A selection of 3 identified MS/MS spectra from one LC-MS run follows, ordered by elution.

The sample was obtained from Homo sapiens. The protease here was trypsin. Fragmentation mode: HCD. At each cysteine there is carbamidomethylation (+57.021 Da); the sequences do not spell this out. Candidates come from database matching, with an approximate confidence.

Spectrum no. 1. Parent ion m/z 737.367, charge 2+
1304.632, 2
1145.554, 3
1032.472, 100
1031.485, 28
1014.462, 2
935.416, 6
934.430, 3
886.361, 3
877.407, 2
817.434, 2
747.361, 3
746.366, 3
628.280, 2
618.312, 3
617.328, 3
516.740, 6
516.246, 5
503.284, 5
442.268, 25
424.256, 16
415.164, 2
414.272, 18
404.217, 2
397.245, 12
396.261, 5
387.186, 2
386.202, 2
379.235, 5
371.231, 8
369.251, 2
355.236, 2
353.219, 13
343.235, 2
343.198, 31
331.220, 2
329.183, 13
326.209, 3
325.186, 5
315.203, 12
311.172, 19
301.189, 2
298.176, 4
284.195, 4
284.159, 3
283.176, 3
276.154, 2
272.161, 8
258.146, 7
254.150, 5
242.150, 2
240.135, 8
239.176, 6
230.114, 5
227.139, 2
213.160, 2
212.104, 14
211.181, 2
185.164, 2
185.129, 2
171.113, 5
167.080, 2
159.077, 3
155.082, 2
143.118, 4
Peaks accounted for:
| m/z | ion |
|---|---|
| 143.118 | a2 |
| 155.082 | int. PG |
| 159.077 | int. AS |
| 171.113 | b2 |
| 185.129 | int. AL |
| 212.104 | int. ASA-H2O |
| 230.114 | int. ASA |
| 240.135 | b3-H2O |
| 254.150 | int. SAL-H2O |
| 258.146 | b3 |
| 272.161 | int. SAL |
| 276.154 | y2 |
| 301.189 | a4 |
| 311.172 | b4-H2O |
| 329.183 | b4 |
| 343.198 | int. ASAL |
| 386.202 | y3-H2O |
| 387.186 | y3-NH3 |
| 404.217 | y3 |
| 414.272 | a5 |
| 415.164 | int. PGME |
| 424.256 | b5-H2O |
| 442.268 | b5 |
| 503.284 | y4 |
| 516.740 | y9^2 |
| 618.312 | y5 |
| 747.361 | y6 |
| 935.416 | y8 |
| 1014.462 | y9-H2O |
| 1032.472 | y9 |
| 1145.554 | y10 |
Peptide candidates: {"VASALPGMEN[Deamidated]VQEK": "confident, 99%"}
Taxon: Homo sapiens
Observed mass: 1472.719 Da

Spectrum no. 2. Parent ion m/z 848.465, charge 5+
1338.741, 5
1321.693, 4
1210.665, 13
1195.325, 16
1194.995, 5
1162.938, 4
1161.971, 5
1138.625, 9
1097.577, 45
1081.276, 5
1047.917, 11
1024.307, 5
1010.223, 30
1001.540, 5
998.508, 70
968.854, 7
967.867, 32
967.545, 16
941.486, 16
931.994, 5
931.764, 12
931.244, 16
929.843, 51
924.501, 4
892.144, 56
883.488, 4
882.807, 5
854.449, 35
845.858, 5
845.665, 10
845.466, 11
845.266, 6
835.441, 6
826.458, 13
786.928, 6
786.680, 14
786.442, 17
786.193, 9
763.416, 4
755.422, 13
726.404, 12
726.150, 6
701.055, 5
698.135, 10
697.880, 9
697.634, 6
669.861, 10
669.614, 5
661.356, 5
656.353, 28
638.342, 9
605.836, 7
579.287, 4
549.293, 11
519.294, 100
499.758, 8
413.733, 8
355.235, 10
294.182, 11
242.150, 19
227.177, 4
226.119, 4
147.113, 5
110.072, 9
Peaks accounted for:
| m/z | ion |
|---|---|
| 110.072 | H immonium |
| 147.113 | y1 |
| 226.119 | int. PQ |
| 227.177 | int. LI |
| 242.150 | int. LQ |
| 294.182 | y2 |
| 355.235 | int. ILQ |
| 413.733 | y7^2 |
| 499.758 | y9^2 |
| 519.294 | y4 |
| 549.293 | y10^2 |
| 605.836 | y11^2 |
| 656.353 | y5 |
| 661.356 | y12-NH3^2 |
| 669.861 | y12^2 |
| 726.404 | y13^2 |
| 755.422 | y6 |
| 763.416 | b21^3 |
| 826.458 | y7 |
| 835.441 | b23^3 |
| 854.449 | b24^3 |
| 892.144 | b25^3 |
| 929.843 | b26^3 |
| 941.486 | y8 |
| 998.508 | y9 |
| 1010.223 | b28^3 |
| 1047.917 | b29^3 |
| 1097.577 | y10 |
| 1161.971 | b33^3 |
| 1194.995 | b34^3 |
| 1195.325 | b34^3 isotope |
| 1210.665 | y11 |
| 1321.693 | y12-NH3 |
Peptide candidates: {"SQVDRLVALARMRQSGAFLSTSEGLILQLVGDAVHPQFK": "fairly confident, 90%"}
Taxon: Homo sapiens
Observed mass: 4237.289 Da

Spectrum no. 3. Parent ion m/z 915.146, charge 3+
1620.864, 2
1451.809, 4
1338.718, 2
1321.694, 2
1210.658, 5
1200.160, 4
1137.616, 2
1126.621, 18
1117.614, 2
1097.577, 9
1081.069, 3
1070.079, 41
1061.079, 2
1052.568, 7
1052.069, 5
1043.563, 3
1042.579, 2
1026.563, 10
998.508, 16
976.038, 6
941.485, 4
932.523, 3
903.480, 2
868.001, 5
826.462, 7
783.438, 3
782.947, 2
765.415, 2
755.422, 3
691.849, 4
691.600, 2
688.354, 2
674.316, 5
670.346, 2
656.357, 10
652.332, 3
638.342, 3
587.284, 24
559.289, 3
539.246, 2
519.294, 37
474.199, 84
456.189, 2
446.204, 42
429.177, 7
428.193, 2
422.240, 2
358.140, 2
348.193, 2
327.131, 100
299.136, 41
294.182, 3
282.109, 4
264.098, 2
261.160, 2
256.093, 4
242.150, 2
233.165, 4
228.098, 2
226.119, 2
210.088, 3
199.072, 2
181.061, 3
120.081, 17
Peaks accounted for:
| m/z | ion |
|---|---|
| 120.081 | F immonium |
| 199.072 | b2-H2O |
| 226.119 | int. PQ |
| 233.165 | int. FL-CO |
| 242.150 | int. LQ |
| 256.093 | b3-H2O |
| 261.160 | int. FL |
| 294.182 | y2 |
| 327.131 | b4-H2O |
| 348.193 | int. FLS |
| 422.240 | y3 |
| 474.199 | b5-H2O |
| 519.294 | y4 |
| 587.284 | b6-H2O |
| 656.357 | y5 |
| 674.316 | b7-H2O |
| 755.422 | y6 |
| 782.947 | y14^2 |
| 826.462 | y7 |
| 868.001 | y16^2 |
| 932.523 | y17^2 |
| 941.485 | y8 |
| 976.038 | y18^2 |
| 998.508 | y9 |
| 1026.563 | y19^2 |
| 1061.079 | y20-H2O^2 |
| 1070.079 | y20^2 |
| 1097.577 | y10 |
| 1117.614 | y21-H2O^2 |
| 1126.621 | y21^2 |
| 1200.160 | y22^2 |
| 1210.658 | y11 |
| 1321.694 | y12-NH3 |
| 1338.718 | y12 |
| 1451.809 | y13 |
Peptide candidates: {"Q[Deamidated]SGAFLSTSEGLILQLVGDAVHPQFK": "confident, 99%"}
Taxon: Homo sapiens
Observed mass: 2742.416 Da